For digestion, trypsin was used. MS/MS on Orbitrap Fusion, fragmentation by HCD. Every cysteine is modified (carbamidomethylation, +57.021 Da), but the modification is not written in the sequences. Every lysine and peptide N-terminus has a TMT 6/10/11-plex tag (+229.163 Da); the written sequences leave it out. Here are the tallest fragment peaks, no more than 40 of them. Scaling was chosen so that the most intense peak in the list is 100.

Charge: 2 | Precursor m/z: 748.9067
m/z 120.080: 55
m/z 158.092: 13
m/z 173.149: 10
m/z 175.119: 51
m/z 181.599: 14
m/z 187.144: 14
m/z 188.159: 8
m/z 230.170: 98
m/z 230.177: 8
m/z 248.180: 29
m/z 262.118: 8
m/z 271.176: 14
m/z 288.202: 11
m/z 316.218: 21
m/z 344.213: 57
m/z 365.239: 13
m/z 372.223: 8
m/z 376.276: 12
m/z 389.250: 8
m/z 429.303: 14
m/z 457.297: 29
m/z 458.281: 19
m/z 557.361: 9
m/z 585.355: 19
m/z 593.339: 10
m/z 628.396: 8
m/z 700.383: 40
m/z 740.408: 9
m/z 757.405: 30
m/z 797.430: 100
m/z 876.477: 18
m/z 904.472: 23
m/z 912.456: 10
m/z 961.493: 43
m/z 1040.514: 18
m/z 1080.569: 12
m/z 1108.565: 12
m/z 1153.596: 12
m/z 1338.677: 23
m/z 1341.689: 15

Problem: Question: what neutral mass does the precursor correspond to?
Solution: It comes to 1495.799 Da, via (m/z − 1.00728) × 2.

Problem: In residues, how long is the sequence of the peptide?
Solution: 11 residues.

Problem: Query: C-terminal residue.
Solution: Arginine (R)

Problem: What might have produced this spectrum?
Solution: NLQDGFGFTLR
Assignment confidence: firm

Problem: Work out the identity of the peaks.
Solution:
| m/z | ion |
|---|---|
| 175.119 | y1 |
| 288.202 | y2 |
| 389.250 | y3 |
| 593.339 | y5 |
| 740.408 | y6 |
| 797.430 | y7 |
| 912.456 | y8 |
| 1040.514 | y9 |
| 1153.596 | y10 |
| 344.213 | b1 |
| 457.297 | b2 |
| 585.355 | b3 |
| 700.383 | b4 |
| 757.405 | b5 |
| 904.472 | b6 |
| 961.493 | b7 |
| 1108.565 | b8 |
| 158.092 | y1-17 |
| 271.176 | y2-17 |
| 372.223 | y3-17 |
| 316.218 | a1 |
| 429.303 | a2 |
| 557.361 | a3 |
| 876.477 | a6 |
| 1080.569 | a8 |
| 262.118 | internal GFG |
| 120.080 | immonium F |
| 230.170 | tag ion |